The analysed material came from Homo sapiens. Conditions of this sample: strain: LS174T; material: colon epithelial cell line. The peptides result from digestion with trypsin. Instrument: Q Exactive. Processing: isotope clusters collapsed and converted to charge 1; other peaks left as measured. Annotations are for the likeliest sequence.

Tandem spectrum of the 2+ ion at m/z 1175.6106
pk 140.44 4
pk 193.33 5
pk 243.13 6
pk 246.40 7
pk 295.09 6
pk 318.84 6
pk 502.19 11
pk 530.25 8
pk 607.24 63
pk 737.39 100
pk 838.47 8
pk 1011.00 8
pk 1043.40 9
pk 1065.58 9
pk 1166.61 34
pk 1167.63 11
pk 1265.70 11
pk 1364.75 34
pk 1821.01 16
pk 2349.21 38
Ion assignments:
ion	m/z
y6	737.39
y9	1065.58
y10	1166.61
y11	1265.70
y12	1364.75
y16	1821.01
b2	243.13
b5	530.25
Possible peptides:
1) IEESAIDEVVVTNTIPHEVQK	0.90
Modifications: none
Formula: C102H168N26O37
Theoretical neutral mass: 2349.2064 Da
Cleavages seen: 7 of 20
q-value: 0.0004
Taxon: Homo sapiens
Order not fixed by the main ion series: I1-E2, E3-A5, I6-V9, N13-I15, P16-K21